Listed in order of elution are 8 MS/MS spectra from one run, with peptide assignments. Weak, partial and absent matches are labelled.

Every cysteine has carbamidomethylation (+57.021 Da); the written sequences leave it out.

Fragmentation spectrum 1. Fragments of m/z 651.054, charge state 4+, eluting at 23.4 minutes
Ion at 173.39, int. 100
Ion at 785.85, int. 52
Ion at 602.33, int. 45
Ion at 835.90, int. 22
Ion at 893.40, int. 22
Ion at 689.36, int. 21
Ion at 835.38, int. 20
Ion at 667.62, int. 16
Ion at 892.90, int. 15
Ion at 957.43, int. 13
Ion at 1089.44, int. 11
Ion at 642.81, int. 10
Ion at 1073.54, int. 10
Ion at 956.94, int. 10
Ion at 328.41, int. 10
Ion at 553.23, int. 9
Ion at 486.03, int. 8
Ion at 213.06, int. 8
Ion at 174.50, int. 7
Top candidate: GREVTFDQEHANGEVDQSPTQTR
Posterior probability: 60%
Peaks accounted for: [(602.33, "y5"), (689.36, "y6"), (785.85, "b14²⁺"), (835.38, "b15²⁺"), (892.90, "b16²⁺"), (893.40, "b16²⁺ isotope"), (956.94, "b17²⁺")]

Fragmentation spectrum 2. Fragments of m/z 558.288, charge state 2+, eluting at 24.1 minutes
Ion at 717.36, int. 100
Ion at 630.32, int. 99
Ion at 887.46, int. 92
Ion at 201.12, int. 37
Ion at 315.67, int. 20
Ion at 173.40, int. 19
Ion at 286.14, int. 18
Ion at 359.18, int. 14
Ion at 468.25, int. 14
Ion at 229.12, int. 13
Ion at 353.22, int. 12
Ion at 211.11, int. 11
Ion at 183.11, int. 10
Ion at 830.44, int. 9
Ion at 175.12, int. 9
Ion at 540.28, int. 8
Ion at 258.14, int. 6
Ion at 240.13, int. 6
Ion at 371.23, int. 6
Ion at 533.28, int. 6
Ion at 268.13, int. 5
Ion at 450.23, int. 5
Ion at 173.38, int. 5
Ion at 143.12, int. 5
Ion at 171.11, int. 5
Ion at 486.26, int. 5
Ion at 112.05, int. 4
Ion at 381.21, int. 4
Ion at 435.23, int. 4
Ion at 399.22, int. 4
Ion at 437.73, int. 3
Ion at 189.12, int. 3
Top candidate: EVGLSPTAADR
Posterior probability: 99%
Chemical formula: C46H78N14O18
Explained intensity: 87%
Protein: Glutathione import ATP-binding protein GsiA (gsiA2, A0A0D8FYC1)
Position in protein: 483-493
Organism: Ferrimicrobium acidiphilum
Peaks accounted for: [(143.12, "int. GL-CO"), (171.11, "int. GL"), (175.12, "y1"), (201.12, "a2"), (211.11, "b2-H2O"), (229.12, "b2"), (258.14, "a3"), (268.13, "b3-H2O"), (286.14, "b3"), (315.67, "y6²⁺"), (359.18, "y7²⁺"), (371.23, "a4"), (381.21, "b4-H2O"), (399.22, "b4"), (435.23, "y9-H2O²⁺"), (468.25, "b5-H2O"), (486.26, "b5"), (533.28, "y5"), (630.32, "y6"), (717.36, "y7"), (830.44, "y8"), (887.46, "y9")]

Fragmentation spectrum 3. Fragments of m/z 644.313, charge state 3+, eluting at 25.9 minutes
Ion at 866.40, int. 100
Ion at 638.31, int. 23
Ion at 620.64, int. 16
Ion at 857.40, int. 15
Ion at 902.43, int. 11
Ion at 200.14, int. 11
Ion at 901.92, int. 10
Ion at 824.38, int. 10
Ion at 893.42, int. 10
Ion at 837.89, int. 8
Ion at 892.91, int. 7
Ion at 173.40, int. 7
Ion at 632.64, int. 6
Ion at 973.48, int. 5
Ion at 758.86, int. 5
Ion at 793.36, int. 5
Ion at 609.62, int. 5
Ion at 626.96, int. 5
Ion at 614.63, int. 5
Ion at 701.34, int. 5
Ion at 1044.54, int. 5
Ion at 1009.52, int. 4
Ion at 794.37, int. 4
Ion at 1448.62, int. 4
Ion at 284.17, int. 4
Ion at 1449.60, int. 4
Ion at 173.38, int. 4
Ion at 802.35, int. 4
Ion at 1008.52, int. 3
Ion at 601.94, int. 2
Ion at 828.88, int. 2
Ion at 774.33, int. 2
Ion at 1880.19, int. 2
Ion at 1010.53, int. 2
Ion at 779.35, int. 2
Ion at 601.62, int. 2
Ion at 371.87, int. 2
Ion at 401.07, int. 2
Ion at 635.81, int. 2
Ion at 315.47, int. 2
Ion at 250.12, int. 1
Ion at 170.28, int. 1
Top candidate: AKGSADDELAAFDRAEHK
Posterior probability: 99%
Chemical formula: C81H127N25O30
Explained intensity: 74%
Protein: Ribosome hibernation promoting factor (hpf, A0A0D8FUW9)
Position in protein: 68-85
Organism: Ferrimicrobium acidiphilum
Peaks accounted for: [(200.14, "b2"), (284.17, "y2"), (620.64, "y17³⁺"), (638.31, "p-H2O³⁺"), (701.34, "y12²⁺"), (758.86, "y13²⁺"), (774.33, "b8"), (794.37, "y14²⁺"), (824.38, "b16²⁺"), (828.88, "y15-H2O²⁺"), (837.89, "y15²⁺"), (857.40, "y16-H2O²⁺"), (866.40, "y16²⁺"), (892.91, "b17²⁺"), (893.42, "b17²⁺ isotope"), (902.43, "y7"), (973.48, "y8"), (1044.54, "y9")]

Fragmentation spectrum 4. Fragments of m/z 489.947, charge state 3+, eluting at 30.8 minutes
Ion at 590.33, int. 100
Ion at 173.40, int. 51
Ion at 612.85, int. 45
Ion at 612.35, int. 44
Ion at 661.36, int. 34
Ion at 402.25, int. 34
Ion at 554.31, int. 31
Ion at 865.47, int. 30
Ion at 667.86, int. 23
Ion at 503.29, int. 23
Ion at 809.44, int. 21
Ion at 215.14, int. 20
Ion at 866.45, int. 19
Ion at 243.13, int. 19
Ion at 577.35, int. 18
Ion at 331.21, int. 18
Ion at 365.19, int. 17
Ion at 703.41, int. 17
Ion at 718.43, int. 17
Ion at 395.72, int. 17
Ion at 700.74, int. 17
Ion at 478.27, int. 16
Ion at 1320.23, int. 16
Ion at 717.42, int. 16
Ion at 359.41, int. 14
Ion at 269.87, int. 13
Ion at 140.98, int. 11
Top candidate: LNHLVSTLSTAGVR
Posterior probability: 99%
Chemical formula: C63H110N20O20
Explained intensity: 50%
Protein: Uncharacterized protein (FEAC_05030, A0A0D8FX19)
Position in protein: 77-90
Organism: Ferrimicrobium acidiphilum
Peaks accounted for: [(215.14, "int. TL"), (331.21, "y3"), (365.19, "b3"), (402.25, "y4"), (478.27, "b4"), (503.29, "y5"), (577.35, "b5"), (590.33, "y6"), (612.35, "y12-NH3²⁺"), (612.85, "y12-NH3²⁺ isotope"), (703.41, "y7")]

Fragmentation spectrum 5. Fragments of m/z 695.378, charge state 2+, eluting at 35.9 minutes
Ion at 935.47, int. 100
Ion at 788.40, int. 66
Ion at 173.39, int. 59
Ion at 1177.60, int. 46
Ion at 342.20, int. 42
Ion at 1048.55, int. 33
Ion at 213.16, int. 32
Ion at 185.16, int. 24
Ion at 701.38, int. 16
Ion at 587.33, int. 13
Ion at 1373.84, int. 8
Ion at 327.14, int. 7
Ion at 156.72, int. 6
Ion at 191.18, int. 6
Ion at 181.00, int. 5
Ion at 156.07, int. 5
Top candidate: VLEIFSNGVNAAR
Posterior probability: 99%
Chemical formula: C61H100N18O19
Explained intensity: 80%
Protein: Acyl-homoserine lactone acylase QuiP (quiP, A0A0D8FX35)
Position in protein: 152-164
Organism: Ferrimicrobium acidiphilum
Peaks accounted for: [(185.16, "a2"), (213.16, "b2"), (342.20, "b3"), (587.33, "y6"), (701.38, "y7"), (788.40, "y8"), (935.47, "y9"), (1048.55, "y10"), (1177.60, "y11")]

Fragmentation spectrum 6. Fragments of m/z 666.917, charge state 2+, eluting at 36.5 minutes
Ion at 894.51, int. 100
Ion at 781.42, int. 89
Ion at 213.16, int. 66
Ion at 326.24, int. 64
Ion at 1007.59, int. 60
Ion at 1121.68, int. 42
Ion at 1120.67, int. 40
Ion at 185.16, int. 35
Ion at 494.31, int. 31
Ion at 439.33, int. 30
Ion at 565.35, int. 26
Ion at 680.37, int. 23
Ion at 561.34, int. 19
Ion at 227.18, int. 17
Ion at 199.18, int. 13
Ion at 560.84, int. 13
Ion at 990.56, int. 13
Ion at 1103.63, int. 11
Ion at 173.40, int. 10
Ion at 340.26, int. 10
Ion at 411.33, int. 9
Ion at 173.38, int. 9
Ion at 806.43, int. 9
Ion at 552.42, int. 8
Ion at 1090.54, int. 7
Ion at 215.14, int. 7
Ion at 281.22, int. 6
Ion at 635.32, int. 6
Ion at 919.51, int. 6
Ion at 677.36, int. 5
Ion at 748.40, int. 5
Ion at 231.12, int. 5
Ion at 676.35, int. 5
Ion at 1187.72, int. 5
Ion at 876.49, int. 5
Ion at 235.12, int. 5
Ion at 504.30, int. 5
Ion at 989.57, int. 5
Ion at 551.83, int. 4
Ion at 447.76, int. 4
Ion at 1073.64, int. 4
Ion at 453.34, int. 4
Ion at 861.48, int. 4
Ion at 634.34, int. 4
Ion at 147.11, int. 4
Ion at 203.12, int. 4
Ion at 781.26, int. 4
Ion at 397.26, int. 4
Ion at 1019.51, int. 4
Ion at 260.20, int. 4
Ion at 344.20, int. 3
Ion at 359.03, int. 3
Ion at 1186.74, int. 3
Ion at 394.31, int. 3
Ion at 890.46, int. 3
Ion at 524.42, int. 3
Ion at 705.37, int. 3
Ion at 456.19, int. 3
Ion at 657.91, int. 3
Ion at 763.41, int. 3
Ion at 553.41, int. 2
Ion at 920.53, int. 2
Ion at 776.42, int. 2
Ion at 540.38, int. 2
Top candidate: LVILLTDAPHIK
Posterior probability: 99%
Chemical formula: C63H109N15O16
Explained intensity: 82%
Protein: Lysine--tRNA ligase (lysS, A0A0D8FV51)
Position in protein: 456-467
Organism: Ferrimicrobium acidiphilum
Peaks accounted for: [(147.11, "y1"), (185.16, "a2"), (199.18, "int. IL-CO"), (213.16, "b2"), (215.14, "int. LT"), (227.18, "int. IL"), (235.12, "int. PH"), (260.20, "y2"), (326.24, "b3"), (340.26, "int. ILL"), (397.26, "y3"), (411.33, "a4"), (439.33, "b4"), (447.76, "y8²⁺"), (494.31, "y4"), (504.30, "y9²⁺"), (551.83, "y10-H2O²⁺"), (552.42, "b5"), (560.84, "y10²⁺"), (565.35, "y5"), (657.91, "p-H2O²⁺"), (680.37, "y6"), (763.41, "y7-H2O"), (781.42, "y7"), (876.49, "y8-H2O"), (894.51, "y8"), (989.57, "y9-H2O"), (990.56, "y9-NH3"), (1007.59, "y9"), (1073.64, "b10"), (1120.67, "y10"), (1121.68, "y10 isotope")]

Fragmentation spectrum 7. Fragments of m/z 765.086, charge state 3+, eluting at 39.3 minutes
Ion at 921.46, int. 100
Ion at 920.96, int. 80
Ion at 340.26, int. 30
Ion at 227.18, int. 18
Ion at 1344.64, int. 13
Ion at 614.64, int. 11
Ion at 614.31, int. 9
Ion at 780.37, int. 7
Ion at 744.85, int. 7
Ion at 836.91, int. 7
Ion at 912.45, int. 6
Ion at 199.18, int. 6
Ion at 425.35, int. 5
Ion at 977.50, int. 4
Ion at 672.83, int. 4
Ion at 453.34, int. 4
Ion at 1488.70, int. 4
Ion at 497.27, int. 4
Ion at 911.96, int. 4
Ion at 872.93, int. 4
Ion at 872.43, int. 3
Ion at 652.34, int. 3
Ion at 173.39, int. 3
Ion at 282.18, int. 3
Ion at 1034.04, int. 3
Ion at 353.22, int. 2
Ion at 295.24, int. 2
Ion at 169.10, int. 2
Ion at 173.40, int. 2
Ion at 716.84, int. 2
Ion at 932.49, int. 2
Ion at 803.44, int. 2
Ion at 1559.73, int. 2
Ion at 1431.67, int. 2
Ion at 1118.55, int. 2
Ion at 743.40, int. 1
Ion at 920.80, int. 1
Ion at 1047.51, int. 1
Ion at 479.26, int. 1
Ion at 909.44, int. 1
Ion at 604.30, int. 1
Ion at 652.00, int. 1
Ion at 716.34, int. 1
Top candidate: LLLIPALAGSPEADEAKTEAAGR
Posterior probability: 99%
Chemical formula: C100H169N27O34
Explained intensity: 90%
Protein: Short chain dehydrogenase (FEAC_14700, A0A0D8FX30)
Position in protein: 227-249
Organism: Ferrimicrobium acidiphilum
Peaks accounted for: [(169.10, "int. PA"), (199.18, "a2"), (227.18, "b2"), (282.18, "int. IPA"), (340.26, "b3"), (353.22, "int. PALA"), (425.35, "a4"), (453.34, "b4"), (497.27, "int. PALAGS"), (604.30, "y6"), (652.00, "y20³⁺"), (672.83, "y13²⁺"), (716.34, "y14²⁺"), (744.85, "y15²⁺"), (780.37, "y16²⁺"), (803.44, "y8"), (836.91, "y17²⁺"), (872.43, "y18²⁺"), (872.93, "y18²⁺ isotope"), (911.96, "y19-H2O²⁺"), (912.45, "y19-NH3²⁺"), (920.96, "y19²⁺"), (921.46, "y19²⁺ isotope"), (932.49, "y9"), (977.50, "y20²⁺"), (1034.04, "y21²⁺"), (1047.51, "y10"), (1118.55, "y11"), (1344.64, "y13"), (1431.67, "y14"), (1488.70, "y15"), (1559.73, "y16")]

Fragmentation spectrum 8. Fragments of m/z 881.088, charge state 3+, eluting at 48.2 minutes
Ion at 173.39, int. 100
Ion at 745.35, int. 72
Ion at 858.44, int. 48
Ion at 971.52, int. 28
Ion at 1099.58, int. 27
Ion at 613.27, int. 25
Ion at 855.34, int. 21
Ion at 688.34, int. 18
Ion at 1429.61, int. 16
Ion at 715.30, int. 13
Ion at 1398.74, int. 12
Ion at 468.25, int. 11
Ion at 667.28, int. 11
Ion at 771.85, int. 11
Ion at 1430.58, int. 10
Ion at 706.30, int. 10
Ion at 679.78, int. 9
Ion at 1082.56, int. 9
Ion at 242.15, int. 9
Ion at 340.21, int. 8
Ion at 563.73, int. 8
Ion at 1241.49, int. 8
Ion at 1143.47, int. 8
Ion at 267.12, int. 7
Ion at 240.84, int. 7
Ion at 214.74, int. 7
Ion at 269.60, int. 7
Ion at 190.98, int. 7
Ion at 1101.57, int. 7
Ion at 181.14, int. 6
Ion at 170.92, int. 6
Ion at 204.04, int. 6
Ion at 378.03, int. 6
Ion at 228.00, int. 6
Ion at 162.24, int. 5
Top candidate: M(+15.99)FASDVGMSTTVDALQLLGGYGYTK
Posterior probability: 85%
Other candidates: MFASDVGM(+15.99)STTVDALQLLGGYGYTK [5%]
Chemical formula: C116H181N27O39S2
Explained intensity: 51%
Protein: Acyl-CoA dehydrogenase (acdA3, A0A0D8FWK1)
Position in protein: 342-366
Organism: Ferrimicrobium acidiphilum
Peaks accounted for under the best match: [(242.15, "int. LQ"), (267.12, "a2"), (468.25, "y4"), (667.28, "b6"), (688.34, "y6"), (745.35, "y7"), (855.34, "b8"), (858.44, "y8"), (971.52, "y9"), (1082.56, "y10-NH3"), (1099.58, "y10"), (1398.74, "y13"), (1429.61, "b14")]

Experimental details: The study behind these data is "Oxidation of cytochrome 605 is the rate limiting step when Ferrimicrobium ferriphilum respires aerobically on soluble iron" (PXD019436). Sample origin: Ferrimicrobium acidiphilum DSM 19497. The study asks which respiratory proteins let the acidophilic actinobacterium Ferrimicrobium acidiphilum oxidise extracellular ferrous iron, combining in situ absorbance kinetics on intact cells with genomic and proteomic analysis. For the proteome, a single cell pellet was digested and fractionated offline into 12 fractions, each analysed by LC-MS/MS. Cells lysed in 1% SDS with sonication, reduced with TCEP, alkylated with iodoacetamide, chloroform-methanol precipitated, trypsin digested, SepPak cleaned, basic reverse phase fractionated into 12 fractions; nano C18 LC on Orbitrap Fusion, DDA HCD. The proteins were cleaved with trypsin. The instrument in this experiment was Orbitrap Fusion; ions were fragmented by HCD.